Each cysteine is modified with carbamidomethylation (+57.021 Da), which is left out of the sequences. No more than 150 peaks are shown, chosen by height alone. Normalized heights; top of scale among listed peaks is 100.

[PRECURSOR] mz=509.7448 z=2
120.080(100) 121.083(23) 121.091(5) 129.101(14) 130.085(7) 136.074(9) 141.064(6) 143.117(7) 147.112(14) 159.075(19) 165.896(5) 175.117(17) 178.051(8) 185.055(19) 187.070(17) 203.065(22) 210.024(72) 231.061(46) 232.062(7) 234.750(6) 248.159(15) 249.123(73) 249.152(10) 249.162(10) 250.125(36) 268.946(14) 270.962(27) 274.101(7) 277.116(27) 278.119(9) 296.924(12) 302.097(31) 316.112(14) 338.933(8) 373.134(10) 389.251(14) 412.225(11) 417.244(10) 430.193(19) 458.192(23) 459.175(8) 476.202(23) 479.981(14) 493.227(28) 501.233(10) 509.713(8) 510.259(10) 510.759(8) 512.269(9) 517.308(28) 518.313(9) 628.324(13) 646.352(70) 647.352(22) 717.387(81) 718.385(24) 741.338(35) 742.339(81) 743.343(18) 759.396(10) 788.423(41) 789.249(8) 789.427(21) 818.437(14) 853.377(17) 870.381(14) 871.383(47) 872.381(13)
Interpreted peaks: 175.12 y1; 389.25 y3; 517.31 y4; 646.35 y5; 717.39 y6; 788.42 y7; 231.06 b2; 302.10 b3; 373.13 b4; 203.07 a2; 274.10 a3; 501.23 p-NH3++; 430.19 int(AEQT); 232.06 b2 13C; 518.31 y4 13C; 647.35 y5 13C; 718.39 y6 13C; 789.43 y7 13C
Assignment: DDAAEQTIR 99%
Modified residues: none
Calculated monoisotopic mass: 1017.4727 Da
Precursor error: +2.3 ppm
Explained intensity: 32%
Bond coverage: 6 of 8
Neutral mass: 1017.475 Da
Residues whose order the peaks leave open: T7-I8

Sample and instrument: The peptides result from digestion with trypsin. Data were collected with HCD fragmentation on LTQ Orbitrap Elite.